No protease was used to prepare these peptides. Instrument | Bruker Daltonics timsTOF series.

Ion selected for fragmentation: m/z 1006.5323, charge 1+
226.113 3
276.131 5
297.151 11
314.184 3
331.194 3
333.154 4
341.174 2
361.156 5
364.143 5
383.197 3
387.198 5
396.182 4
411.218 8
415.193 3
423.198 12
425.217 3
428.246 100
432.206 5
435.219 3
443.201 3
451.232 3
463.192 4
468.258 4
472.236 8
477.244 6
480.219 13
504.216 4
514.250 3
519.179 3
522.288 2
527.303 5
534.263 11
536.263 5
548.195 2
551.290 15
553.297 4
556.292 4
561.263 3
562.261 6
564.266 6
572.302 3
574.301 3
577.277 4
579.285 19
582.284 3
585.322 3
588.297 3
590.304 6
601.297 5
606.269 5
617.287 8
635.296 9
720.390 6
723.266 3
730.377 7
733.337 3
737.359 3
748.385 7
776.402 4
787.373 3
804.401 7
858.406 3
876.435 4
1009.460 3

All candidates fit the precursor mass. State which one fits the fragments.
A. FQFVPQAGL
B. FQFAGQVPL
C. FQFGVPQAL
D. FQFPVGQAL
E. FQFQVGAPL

Option C, FQFGVPQAL. Matches (b and y ions) = 3 for A, 2 for B, 7 for C, 4 for D and 2 for E.

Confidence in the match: 99%
Fragment annotation:
int PQ: 226.113
b2: 276.131
int PQA: 297.151
y3: 331.194
int QFG: 333.154
y4-NH3: 411.218
b3: 423.198
y4: 428.246
b4-NH3: 463.192
b4: 480.219
a5: 551.290
b5-NH3: 562.261
b5: 579.285
a7: 776.402
b7-NH3: 787.373
b7: 804.401
b8-NH3: 858.406